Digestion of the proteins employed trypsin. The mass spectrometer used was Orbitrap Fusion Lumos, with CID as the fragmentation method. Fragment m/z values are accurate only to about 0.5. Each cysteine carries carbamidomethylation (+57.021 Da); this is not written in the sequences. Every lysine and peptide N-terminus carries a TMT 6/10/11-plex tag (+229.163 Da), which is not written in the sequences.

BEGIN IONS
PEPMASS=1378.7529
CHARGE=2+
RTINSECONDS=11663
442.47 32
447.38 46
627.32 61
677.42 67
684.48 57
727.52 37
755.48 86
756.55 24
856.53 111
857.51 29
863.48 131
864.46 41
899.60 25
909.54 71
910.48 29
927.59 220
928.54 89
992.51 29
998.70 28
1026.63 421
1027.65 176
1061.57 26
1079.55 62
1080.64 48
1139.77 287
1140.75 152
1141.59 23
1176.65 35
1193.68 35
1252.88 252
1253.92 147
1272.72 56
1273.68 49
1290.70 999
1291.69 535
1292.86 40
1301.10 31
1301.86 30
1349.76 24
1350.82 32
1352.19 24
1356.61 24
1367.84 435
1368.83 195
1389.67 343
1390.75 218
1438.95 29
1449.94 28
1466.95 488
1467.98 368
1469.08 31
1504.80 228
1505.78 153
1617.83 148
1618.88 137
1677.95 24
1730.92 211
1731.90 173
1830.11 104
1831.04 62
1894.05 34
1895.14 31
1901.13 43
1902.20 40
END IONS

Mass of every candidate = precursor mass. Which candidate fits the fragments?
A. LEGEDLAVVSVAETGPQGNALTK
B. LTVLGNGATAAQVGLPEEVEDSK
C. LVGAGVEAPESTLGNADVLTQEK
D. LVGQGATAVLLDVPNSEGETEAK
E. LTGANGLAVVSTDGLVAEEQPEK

It is D, LVGQGATAVLLDVPNSEGETEAK.

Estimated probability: 99%
Explained peaks:
- b2, 442.47
- y2, 447.38
- b4, 627.32
- y4, 677.42
- b5, 684.48
- a6, 727.52
- b6, 755.48
- b6 M+1, 756.55
- b7, 856.53
- b7 M+1, 857.51
- y6, 863.48
- y6 M+1, 864.46
- a8, 899.60
- b8-H2O, 909.54
- b8, 927.59
- b8 M+1, 928.54
- y7, 992.51
- a9, 998.70
- b9, 1026.63
- b9 M+1, 1027.65
- y8-H2O, 1061.57
- y8, 1079.55
- y8 M+1, 1080.64
- b10, 1139.77
- b10 M+1, 1140.75
- y9-NH3, 1176.65
- y9, 1193.68
- b11, 1252.88
- b11 M+1, 1253.92
- y10-H2O, 1272.72
- y10, 1290.70
- y10 M+1, 1291.69
- b12-H2O, 1349.76
- b12-NH3, 1350.82
- b12, 1367.84
- b12 M+1, 1368.83
- y11, 1389.67
- y11 M+1, 1390.75
- a13, 1438.95
- b13-NH3, 1449.94
- b13, 1466.95
- b13 M+1, 1467.98
- y12, 1504.80
- y12 M+1, 1505.78
- y13, 1617.83
- y13 M+1, 1618.88
- b15, 1677.95
- y14, 1730.92
- y14 M+1, 1731.90
- y15, 1830.11
- y15 M+1, 1831.04
- b17, 1894.05
- b17 M+1, 1895.14
- y16, 1901.13
- y16 M+1, 1902.20